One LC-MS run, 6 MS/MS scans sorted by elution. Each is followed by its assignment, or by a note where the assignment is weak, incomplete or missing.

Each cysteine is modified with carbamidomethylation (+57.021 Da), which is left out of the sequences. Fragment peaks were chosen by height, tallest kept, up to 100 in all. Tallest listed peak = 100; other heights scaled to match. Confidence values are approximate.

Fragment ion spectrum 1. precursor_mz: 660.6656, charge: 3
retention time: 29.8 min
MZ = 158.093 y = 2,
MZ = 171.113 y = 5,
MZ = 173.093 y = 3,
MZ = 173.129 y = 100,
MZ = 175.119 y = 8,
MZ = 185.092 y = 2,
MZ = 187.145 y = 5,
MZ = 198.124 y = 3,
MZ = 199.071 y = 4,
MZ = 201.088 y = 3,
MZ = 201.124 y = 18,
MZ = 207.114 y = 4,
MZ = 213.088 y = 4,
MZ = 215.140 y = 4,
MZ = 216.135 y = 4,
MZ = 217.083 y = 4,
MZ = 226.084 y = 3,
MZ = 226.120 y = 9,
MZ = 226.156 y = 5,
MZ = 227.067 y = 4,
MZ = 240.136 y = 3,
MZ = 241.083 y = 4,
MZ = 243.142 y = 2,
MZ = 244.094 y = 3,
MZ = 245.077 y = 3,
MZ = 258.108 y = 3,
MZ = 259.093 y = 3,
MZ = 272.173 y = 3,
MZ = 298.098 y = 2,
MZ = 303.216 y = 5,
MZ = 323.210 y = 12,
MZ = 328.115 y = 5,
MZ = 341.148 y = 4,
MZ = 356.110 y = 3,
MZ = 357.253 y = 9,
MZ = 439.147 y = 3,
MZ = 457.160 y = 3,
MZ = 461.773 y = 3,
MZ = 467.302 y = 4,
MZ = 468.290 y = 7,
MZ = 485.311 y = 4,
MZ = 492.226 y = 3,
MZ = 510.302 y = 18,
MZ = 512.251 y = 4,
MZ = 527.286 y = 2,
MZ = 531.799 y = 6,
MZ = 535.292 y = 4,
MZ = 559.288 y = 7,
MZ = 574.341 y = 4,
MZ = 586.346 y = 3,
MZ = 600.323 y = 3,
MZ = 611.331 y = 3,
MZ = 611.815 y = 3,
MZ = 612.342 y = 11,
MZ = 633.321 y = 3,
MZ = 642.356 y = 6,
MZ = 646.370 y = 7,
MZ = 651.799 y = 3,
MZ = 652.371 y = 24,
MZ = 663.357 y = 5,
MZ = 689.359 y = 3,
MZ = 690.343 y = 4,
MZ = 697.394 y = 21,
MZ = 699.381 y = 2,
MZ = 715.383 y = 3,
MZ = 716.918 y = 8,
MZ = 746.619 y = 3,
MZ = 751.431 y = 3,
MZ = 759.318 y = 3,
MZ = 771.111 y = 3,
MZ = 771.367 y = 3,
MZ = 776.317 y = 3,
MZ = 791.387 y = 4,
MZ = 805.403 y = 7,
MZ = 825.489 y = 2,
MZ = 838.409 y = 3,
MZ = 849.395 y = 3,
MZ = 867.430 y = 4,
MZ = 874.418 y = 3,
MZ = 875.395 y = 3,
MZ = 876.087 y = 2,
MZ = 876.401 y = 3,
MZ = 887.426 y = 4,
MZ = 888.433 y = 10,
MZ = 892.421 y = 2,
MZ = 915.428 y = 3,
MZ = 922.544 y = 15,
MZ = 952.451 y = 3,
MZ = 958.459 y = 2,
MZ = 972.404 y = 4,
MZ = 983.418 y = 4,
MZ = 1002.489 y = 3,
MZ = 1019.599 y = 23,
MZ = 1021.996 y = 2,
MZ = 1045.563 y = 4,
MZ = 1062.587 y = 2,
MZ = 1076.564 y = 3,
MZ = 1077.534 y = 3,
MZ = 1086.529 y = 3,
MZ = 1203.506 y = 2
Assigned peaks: none made
Proposed peptide: no confident match

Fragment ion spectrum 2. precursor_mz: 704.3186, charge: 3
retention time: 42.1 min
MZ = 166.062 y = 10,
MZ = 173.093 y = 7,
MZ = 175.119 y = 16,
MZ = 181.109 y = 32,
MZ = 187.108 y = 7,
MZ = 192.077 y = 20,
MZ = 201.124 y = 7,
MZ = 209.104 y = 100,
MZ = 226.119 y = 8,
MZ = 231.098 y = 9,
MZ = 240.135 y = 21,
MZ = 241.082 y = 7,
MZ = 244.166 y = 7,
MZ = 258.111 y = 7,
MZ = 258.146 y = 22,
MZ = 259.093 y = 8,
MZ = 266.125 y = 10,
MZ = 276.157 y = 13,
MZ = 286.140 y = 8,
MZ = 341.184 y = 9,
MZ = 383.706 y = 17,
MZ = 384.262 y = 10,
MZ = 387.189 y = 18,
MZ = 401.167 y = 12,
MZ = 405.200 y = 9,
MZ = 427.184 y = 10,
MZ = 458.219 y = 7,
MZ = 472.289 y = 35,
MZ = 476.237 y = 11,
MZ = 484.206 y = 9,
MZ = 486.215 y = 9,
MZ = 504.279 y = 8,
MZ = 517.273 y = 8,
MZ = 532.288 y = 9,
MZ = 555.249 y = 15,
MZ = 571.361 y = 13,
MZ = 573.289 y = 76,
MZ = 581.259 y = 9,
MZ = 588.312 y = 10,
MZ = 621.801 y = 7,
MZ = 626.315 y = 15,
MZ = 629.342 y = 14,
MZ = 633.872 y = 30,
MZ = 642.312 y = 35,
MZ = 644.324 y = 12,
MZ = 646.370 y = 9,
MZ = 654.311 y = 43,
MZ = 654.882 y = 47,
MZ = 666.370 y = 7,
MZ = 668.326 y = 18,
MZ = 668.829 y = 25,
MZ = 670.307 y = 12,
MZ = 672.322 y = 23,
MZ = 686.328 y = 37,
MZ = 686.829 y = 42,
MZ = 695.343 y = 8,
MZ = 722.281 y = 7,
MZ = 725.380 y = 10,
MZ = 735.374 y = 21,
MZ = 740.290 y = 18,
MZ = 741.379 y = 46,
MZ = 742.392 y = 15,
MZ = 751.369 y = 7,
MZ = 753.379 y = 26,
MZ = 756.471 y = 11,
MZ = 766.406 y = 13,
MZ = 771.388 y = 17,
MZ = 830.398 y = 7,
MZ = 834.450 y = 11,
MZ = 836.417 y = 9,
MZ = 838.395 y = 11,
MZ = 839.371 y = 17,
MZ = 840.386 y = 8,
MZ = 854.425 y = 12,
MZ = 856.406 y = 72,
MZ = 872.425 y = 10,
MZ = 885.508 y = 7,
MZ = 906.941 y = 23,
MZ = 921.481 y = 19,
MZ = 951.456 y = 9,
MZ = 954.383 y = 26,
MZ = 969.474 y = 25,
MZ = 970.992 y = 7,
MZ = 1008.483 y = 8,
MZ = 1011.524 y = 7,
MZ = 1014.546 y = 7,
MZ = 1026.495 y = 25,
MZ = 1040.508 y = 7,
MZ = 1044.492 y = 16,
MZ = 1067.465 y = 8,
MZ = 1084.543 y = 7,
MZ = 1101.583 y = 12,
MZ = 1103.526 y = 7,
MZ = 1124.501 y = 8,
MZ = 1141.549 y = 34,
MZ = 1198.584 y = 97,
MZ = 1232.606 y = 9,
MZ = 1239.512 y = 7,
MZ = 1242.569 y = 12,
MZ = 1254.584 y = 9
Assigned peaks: none made
Proposed peptide: no peptide assigned

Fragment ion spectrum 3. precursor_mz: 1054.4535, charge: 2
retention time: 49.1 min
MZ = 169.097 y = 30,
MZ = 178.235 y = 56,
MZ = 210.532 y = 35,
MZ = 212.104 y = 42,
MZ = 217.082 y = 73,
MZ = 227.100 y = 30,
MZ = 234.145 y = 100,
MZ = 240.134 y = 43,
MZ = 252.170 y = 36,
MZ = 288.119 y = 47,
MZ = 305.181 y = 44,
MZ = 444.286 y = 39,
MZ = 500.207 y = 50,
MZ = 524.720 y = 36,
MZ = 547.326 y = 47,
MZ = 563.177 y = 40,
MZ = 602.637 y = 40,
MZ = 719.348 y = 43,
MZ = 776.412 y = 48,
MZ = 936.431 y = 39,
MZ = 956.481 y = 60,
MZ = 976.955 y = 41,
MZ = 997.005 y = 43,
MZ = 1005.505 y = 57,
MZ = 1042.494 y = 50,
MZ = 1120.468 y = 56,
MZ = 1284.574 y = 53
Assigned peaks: y2 at 234.145, y3 at 305.181, b2 at 217.082, b3 at 288.119
Proposed peptide: SEAENES[Phospho]KPQT[Phospho]EGKKASK (0.55); alternatively anything else (0.45)

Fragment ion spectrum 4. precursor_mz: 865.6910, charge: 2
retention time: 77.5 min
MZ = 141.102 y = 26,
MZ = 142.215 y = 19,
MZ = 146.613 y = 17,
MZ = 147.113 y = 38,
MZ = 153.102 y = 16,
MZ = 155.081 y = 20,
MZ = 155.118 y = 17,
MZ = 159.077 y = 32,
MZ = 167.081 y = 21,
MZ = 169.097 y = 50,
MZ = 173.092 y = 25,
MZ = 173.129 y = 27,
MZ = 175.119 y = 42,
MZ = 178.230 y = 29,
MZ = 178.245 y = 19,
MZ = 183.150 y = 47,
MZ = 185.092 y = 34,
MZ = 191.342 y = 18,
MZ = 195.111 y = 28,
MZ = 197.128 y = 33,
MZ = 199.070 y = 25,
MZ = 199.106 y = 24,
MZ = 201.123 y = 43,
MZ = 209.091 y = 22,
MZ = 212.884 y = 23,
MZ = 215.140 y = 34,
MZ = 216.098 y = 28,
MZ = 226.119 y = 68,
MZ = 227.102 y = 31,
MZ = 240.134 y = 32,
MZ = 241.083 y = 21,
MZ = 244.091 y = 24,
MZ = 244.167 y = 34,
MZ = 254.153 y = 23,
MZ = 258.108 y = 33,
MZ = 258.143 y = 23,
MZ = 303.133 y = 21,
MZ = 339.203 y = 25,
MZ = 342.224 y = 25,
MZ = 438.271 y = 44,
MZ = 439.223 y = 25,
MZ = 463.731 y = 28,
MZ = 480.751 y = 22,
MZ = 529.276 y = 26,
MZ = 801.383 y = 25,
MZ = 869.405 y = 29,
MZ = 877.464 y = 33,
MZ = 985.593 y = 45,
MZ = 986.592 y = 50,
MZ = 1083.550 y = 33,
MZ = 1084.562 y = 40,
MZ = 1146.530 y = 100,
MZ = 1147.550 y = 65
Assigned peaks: none made
Proposed peptide: no confident match

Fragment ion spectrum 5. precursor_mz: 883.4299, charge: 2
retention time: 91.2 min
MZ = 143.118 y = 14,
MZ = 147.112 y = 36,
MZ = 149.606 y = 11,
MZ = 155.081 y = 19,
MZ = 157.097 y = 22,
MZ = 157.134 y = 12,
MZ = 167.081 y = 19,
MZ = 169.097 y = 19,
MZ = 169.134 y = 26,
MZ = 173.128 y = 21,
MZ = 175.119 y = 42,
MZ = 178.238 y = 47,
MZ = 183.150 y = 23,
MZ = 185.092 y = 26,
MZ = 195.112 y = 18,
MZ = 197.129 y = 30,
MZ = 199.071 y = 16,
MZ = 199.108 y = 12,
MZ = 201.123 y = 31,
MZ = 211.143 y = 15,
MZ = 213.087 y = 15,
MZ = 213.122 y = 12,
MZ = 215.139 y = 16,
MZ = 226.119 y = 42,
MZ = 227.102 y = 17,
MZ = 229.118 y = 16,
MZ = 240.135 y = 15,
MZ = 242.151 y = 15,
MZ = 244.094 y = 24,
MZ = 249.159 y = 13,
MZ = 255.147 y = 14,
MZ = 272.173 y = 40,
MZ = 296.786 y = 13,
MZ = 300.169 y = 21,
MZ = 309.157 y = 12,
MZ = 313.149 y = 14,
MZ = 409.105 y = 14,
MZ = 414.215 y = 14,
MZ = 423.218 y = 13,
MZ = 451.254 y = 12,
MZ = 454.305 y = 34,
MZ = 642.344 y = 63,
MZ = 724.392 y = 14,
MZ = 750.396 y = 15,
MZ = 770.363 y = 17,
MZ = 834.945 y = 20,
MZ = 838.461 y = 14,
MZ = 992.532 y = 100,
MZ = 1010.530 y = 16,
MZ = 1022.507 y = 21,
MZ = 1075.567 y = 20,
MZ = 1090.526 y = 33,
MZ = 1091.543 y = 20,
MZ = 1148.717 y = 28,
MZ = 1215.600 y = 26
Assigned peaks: y1 at 175.119, y2 at 272.173, y5 at 642.344, y9 at 1090.526, b2 at 300.169, b3 at 414.215, y2-NH3 at 255.147, y7-H3PO4 at 838.461, y9-H3PO4 at 992.532
Proposed peptide: LWNYVPGLT[Phospho]PCLPR (0.95)
Monoisotopic mass: 1764.8423 Da | Precursor error: +1.7 ppm | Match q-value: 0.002 | Source protein: Kinesin-like protein KIF21B (Kif21b, Q9QXL1) | Protein's organism: Mus musculus

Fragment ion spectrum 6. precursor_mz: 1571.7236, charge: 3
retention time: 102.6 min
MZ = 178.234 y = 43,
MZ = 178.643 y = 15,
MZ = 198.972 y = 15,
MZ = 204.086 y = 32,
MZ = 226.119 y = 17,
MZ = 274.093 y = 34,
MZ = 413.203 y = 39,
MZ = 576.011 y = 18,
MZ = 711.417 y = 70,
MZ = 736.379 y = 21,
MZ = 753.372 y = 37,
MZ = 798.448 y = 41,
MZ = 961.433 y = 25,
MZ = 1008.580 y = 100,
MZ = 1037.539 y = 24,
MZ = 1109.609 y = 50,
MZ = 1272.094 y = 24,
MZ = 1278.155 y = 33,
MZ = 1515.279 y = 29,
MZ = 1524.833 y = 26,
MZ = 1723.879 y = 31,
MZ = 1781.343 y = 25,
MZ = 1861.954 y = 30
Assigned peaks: none made
Proposed peptide: no peptide assigned

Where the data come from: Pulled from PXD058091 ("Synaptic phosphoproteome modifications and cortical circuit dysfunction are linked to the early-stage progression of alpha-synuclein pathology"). Sample origin: Mus musculus. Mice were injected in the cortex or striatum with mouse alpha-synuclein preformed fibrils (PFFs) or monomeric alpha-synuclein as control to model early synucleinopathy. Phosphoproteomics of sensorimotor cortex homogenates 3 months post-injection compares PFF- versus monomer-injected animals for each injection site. The sample: strain: C57; material: sensorimotor cortex homogenate; treatment: monomeric alpha-synuclein (control); time: 3 months post-injection; extract: phosphopeptide enrichment (PolyMAC). The digestion used trypsin. Recorded with HCD fragmentation (instrument: Orbitrap Fusion Lumos).